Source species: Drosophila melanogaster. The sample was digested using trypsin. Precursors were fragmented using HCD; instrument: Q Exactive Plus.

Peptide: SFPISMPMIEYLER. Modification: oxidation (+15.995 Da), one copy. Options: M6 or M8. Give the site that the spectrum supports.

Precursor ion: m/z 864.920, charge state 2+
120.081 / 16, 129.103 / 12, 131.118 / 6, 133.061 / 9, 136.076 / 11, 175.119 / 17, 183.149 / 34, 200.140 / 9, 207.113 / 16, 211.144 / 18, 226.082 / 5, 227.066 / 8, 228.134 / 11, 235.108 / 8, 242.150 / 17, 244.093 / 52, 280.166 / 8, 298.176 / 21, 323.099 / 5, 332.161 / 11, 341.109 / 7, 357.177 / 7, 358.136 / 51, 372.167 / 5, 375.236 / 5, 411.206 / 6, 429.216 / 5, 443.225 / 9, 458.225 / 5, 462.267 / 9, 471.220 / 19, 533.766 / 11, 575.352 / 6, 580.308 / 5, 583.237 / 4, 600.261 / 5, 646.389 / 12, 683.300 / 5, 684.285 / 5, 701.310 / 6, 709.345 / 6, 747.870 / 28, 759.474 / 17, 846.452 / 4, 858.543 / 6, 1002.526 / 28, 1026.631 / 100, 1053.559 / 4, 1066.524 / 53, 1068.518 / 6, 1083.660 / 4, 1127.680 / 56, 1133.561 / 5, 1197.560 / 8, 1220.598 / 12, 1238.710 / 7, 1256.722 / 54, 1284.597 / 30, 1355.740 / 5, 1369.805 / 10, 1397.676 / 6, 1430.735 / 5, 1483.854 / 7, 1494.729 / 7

Modification site M8, peptide SFPISMPM(ox)IEYLER. M8, not M6, is consistent with y8++ at 533.766 and y8+ at 1066.524.

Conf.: secure
Fragment matches:
- y1+, 175.119
- y4+, 580.308
- y5+, 709.345
- y8+, 1066.524
- y8++, 533.766
- y9+, 1197.560
- y10+, 1284.597
- y11+, 1397.676
- y12+, 1494.729
- y12++, 747.870
- b2+, 235.108
- b3+, 332.161
- y8-CH4SO+, 1002.526
- y9-CH4SO+, 1133.561
- y10-CH4SO+, 1220.598
- y12-CH4SO+, 1430.735
- a2+, 207.113
- int(PIS-H2O), 280.166
- int(PIS), 298.176
- int(PISM), 429.216
- immonium F, 120.081
- immonium Y, 136.076